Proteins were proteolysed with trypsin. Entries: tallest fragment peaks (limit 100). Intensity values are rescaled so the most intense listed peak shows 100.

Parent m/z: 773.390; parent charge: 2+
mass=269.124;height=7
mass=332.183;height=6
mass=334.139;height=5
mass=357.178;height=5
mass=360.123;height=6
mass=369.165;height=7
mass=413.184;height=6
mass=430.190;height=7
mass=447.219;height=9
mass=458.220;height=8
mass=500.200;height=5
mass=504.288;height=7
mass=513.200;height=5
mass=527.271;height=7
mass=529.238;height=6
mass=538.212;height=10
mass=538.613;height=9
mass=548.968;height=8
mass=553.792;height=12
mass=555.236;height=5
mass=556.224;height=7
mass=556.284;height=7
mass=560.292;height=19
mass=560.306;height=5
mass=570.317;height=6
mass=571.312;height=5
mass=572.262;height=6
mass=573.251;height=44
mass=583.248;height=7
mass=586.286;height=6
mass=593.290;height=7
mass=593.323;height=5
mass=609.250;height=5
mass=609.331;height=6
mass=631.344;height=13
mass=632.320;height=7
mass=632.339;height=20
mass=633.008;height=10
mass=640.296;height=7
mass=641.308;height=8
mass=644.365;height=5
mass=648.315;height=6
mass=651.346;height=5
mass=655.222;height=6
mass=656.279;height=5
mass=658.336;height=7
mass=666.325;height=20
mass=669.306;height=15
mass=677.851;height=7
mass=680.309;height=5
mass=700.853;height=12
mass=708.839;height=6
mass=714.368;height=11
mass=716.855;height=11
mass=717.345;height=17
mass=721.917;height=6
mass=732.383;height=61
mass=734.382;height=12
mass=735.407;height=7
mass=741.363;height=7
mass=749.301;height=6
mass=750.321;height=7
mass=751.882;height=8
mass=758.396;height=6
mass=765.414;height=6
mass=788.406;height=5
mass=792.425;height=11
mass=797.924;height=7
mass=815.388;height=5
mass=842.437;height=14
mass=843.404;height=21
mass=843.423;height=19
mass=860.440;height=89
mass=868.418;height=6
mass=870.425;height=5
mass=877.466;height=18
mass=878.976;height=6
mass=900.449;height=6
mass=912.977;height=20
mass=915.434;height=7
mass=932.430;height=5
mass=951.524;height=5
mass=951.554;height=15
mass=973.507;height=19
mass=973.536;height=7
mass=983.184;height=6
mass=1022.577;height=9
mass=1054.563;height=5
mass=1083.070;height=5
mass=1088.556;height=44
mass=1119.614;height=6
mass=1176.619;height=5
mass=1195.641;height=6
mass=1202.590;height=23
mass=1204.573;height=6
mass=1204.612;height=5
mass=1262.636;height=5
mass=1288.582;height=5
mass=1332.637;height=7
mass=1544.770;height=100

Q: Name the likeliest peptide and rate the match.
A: ITENDIQTALDNAK, 99%

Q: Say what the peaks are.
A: 357.178 [int. DIQ], 430.190 [y(4)-NH3], 447.219 [y(4)], 458.220 [b(4)], 555.236 [b(5)-H2O], 556.224 [b(5)-NH3], 560.306 [y(5)], 573.251 [b(5)], 593.290 [y(11)-NH3++], 631.344 [y(6)], 666.325 [y(12)++], 669.306 [b(6)-NH3], 714.368 [y(7)-H2O], 716.855 [y(13)++], 732.383 [y(7)], 842.437 [y(8)-H2O], 843.423 [y(8)-NH3], 860.440 [y(8)], 915.434 [b(8)], 973.536 [y(9)], 1088.556 [y(10)], 1202.590 [y(11)]

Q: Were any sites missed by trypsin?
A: None.

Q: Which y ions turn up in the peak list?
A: y4, y5, y6, y7, y8, y9, y10, y11, y12 and y13.

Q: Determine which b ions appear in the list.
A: b4, b5 and b8.

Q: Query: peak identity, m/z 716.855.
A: For m/z 716.855, the assignment is y(13)++: the last 13 residues (TENDIQTALDNAK), charge 2+.